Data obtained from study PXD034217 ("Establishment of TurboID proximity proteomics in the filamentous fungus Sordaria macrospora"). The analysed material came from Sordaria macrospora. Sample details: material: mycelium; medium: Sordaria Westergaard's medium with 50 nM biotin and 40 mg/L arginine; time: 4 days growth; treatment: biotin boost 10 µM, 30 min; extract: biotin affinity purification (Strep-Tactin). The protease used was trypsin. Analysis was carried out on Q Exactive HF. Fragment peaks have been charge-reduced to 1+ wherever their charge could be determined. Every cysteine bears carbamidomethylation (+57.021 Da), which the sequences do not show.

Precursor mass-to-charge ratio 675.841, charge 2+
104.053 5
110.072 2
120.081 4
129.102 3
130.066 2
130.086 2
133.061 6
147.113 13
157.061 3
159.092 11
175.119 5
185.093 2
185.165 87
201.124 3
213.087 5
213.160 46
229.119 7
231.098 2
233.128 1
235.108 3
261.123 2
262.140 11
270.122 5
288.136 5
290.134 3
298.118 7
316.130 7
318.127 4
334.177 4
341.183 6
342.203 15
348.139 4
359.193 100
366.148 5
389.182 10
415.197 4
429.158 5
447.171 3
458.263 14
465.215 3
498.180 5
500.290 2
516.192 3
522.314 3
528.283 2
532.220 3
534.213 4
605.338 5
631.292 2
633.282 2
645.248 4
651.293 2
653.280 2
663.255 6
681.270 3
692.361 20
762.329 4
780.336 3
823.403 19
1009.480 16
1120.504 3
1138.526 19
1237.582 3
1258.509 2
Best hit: IVEWMSFVPDK - 99%
Elemental formula: C64H95N13O17S
Monoisotopic mass: 1349.6690 Da
Explained intensity: 83%
Backbone bonds with an ion: 8 of 10
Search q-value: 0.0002
From protein: Biotin carboxylase (SMACR_09567, A0A8S8ZG96)
Species: Sordaria macrospora
Neutral mass: 1349.667 Da
Residues the ladder does not order: I1-V2, S6-F7
Fragment matches: 104.053 (immonium M); 120.081 (immonium F); 129.102 (y1-H2O); 130.086 (y1-NH3); 147.113 (y1); 159.092 (immonium W); 185.093 (PD-CO internal); 185.165 (a2); 201.124 (VE-CO internal); 213.087 (PD internal); 213.160 (b2); 229.119 (VE internal); 235.108 (SF internal); 262.140 (y2); 288.136 (EW-CO internal); 290.134 (WM-CO internal); 298.118 (EW-H2O internal); 316.130 (EW internal); 318.127 (WM internal); 334.177 (SFV internal); 341.183 (y3-H2O); 342.203 (b3); 348.139 (MSF-H2O internal); 359.193 (y3); 366.148 (MSF internal); 415.197 (VEW internal); 429.158 (EWM-H2O internal); 447.171 (EWM internal); 458.263 (y4); 465.215 (MSFV internal); 500.290 (a4); 528.283 (b4); 692.361 (y6); 823.403 (y7); 1009.480 (y8); 1138.526 (y9)